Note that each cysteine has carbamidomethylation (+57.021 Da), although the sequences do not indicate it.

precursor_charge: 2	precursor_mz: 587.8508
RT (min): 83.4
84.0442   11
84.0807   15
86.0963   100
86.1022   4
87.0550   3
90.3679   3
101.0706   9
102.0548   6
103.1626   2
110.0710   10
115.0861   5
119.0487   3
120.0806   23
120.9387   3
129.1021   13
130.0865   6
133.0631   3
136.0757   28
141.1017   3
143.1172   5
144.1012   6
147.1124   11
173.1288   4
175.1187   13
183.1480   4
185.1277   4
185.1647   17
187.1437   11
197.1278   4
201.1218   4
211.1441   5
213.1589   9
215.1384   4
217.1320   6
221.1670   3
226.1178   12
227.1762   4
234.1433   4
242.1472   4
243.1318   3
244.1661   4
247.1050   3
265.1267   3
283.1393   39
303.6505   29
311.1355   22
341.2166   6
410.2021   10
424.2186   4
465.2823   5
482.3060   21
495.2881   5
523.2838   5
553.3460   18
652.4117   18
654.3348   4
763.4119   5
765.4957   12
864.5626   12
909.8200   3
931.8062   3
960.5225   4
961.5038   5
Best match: GD(-18.01)GVVLVAPPLR
Confidence in the match: highly likely, 85%
PTMs: dehydration on D2 | Theoretical neutral mass: 1173.6870 Da | Mass error: +0.0 ppm | Bonds covered: 6 of 11 | Protein: U6 snRNA-associated Sm-like protein LSm3 (LSM3, P62310) | Position in protein: 89-100 | Measured neutral mass: 1173.687 Da | Residues the ladder does not order: G1-V4, P9-L11
Assigned peaks: Imm-L/I (86.10), y1 (175.12), a4 (283.14), b4 (311.14), b5 (410.20), y4-17 (465.28), y4 (482.31), a6 (495.29), b6 (523.28), y5 (553.35), y6 (652.41), y7 (765.50), y8 (864.56)

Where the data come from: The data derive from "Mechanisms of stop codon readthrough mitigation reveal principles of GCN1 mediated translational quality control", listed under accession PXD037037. Species in the dataset: Caenorhabditis elegans and Homo sapiens. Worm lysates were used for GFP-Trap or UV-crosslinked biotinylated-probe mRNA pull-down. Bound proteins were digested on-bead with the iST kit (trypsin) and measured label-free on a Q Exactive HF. Proteins were proteolysed with trypsin. Precursors were fragmented using HCD; instrument: Q Exactive HF.